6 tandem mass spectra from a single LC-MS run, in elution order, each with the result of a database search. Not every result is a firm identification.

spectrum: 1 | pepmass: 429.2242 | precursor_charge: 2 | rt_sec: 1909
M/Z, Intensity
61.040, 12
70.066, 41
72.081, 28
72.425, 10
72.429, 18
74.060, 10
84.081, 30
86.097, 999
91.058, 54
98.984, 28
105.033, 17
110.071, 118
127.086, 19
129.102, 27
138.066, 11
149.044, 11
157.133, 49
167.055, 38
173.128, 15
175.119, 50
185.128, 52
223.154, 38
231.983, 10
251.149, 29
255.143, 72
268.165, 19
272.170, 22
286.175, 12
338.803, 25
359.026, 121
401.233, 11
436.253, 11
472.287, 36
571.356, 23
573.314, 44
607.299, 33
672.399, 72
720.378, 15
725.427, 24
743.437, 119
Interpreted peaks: 175.119 y1, 607.299 y5, 720.378 y6, 251.149 b2, 401.233 y3-H2O, 223.154 a2, 70.066 imm. P, 86.097 imm. L/I, 110.071 imm. H
Ranked matches: {"HLGMPFR": 0.90}
Molecular formula: C39H60N12O8S
Cleavages seen: 3 of 6
From protein: Large ribosomal subunit protein uL5 (rplE, A0A0K2G9J7)
Order not shown by the fragments: G3-F6

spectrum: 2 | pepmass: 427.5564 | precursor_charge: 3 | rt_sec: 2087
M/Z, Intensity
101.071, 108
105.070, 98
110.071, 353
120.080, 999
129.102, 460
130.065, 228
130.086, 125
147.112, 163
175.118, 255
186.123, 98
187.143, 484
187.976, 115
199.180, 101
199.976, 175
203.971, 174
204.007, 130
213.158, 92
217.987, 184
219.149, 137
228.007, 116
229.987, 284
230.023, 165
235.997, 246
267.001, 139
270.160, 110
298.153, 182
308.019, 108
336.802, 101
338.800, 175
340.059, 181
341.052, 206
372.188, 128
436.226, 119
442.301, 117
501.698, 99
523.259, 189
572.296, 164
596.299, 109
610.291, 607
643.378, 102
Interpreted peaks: 175.118 y1, 436.226 y3, 523.259 y4, 610.291 y5, 186.123 b2, 372.188 b4, 572.296 b6, 120.080 b3-H2O²⁺
Ranked matches: {"GKADSIVSSFNR": 0.99}
Molecular formula: C54H89N17O19
Cleavages seen: 7 of 11
From protein: Aconitate hydratase A (acnA, A0A0K2G845)
Order not shown by the fragments: G1-K2, A3-D4, S5-I6, F10-N11

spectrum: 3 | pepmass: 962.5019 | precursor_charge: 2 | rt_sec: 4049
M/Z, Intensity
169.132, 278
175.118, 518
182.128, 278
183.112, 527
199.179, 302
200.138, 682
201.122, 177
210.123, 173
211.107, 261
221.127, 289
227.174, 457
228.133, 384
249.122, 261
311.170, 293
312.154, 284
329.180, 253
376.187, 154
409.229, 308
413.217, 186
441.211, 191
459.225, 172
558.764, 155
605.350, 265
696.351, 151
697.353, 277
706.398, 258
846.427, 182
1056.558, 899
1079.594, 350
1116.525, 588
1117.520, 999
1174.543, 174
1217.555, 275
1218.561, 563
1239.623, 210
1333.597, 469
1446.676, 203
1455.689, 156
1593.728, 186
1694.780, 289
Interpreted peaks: 175.118 y1, 409.229 y3, 605.350 y5, 706.398 y6, 1079.594 y9, 1239.623 y10, 1455.689 y12, 227.174 b2, 199.179 a2
Ranked matches: {"LLIETDC(+57.02)PYLTPVPHR": 0.99}
Molecular formula: C87H138N22O25S
Cleavages seen: 8 of 15
From protein: Putative deoxyribonuclease YabD (yabD, A0A0K2GG65)
Order not shown by the fragments: I3-E4, T5-D6, P8-L10, P12-V13, P14-H15

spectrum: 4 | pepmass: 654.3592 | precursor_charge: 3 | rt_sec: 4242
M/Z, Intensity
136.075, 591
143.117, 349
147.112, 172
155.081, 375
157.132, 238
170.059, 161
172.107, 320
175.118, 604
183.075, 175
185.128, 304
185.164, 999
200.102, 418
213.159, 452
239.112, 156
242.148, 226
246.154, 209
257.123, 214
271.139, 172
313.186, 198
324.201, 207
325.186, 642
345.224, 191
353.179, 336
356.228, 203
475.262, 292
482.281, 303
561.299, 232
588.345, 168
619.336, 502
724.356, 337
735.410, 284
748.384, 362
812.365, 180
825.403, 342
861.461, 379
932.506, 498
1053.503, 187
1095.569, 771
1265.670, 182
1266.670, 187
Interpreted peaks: 175.118 y1, 246.154 y2, 345.224 y3, 482.281 y4, 619.336 y5, 748.384 y6, 861.461 y7, 932.506 y8, 1095.569 y9, 1265.670 y11, 200.102 b2, 257.123 b3, 183.075 b2-NH3, 239.112 b3-H2O, 353.179 b4-NH3, 735.410 b9-H2O, 172.107 a2, 157.132 internal LA-CO, 185.128 internal LA, 242.148 internal AGI, 271.139 internal AAAG, 313.186 internal AAGI, 136.075 imm. Y, 1266.670 y11+i
Ranked matches: {"QAGILAAAGIYALEHHVAR": 0.99}
Molecular formula: C88H141N27O24
Cleavages seen: 12 of 18
From protein: L-allo-threonine aldolase (ltaA, A0A0K2GAZ3)
Order not shown by the fragments: Q1-A2, I4-A8, G9-I10

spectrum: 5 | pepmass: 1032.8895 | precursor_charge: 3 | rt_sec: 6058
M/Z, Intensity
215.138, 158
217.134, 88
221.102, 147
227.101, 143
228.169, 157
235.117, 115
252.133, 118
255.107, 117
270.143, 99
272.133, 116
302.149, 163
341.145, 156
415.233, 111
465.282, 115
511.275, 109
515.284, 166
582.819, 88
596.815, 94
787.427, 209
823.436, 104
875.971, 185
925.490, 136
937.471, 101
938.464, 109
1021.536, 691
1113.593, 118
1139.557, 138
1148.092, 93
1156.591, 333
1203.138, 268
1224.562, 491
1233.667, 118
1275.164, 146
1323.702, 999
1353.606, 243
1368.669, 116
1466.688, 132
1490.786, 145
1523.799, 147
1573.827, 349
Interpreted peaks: 787.427 y7, 1021.536 y9, 511.275 y9²⁺, 1233.667 y11, 1573.827 y15, 272.133 b2, 937.471 b8, 596.815 b11²⁺, 1523.799 b14, 255.107 b2-NH3, 341.145 internal PAGD
Ranked matches: {"DRPPDKLDAAILFAPAGDLVPHALEALDR": 0.60}

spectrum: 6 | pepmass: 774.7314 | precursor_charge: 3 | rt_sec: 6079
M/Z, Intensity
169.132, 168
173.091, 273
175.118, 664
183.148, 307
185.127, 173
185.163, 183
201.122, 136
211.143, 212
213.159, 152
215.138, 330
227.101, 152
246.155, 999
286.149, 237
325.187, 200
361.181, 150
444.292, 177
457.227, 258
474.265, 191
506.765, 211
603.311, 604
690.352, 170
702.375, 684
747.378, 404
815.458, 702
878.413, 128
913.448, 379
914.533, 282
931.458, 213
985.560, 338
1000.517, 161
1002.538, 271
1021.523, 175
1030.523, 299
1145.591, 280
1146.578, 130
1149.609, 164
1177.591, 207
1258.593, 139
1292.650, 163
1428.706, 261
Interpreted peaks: 175.118 y1, 246.155 y2, 361.181 y3, 474.265 y4, 603.311 y5, 702.375 y6, 815.458 y7, 914.533 y8, 985.560 y9, 1145.591 y10, 1292.650 y11, 690.352 b6, 747.378 b7, 931.458 b9, 1030.523 b10, 1177.591 b11, 913.448 b9-H2O, 457.227 b9-H2O²⁺, 506.765 b10-H2O²⁺, 1002.538 a10, 185.163 internal VL-CO, 213.159 internal VL
Ranked matches: {"RFEVASGPSVFC(+57.02)AVLVELDAR": 0.99}
Molecular formula: C103H164N28O31S
Cleavages seen: 14 of 20
From protein: Metallophosphoesterase (NITMOv2_4169, A0A0K2GI66)
Order not shown by the fragments: R1-S6, P8-S9

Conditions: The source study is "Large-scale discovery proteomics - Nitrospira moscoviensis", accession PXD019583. The sample analysed here came from Nitrospira moscoviensis. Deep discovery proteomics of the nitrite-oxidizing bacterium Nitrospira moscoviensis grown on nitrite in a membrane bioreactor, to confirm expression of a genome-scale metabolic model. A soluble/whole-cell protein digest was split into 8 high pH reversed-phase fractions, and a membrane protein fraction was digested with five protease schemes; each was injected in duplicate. Sample conditions: run type: fraction series; strain: M-1; genome: NZ_CP011801.1; material: cells; medium: NOB mineral salts medium with nitrite; setting: membrane bioreactor, steady state; extract: soluble protein fraction, high pH reversed-phase fractionated; fraction: high pH fraction 6. The proteins had been digested by trypsin. Spectrometer: Q Exactive.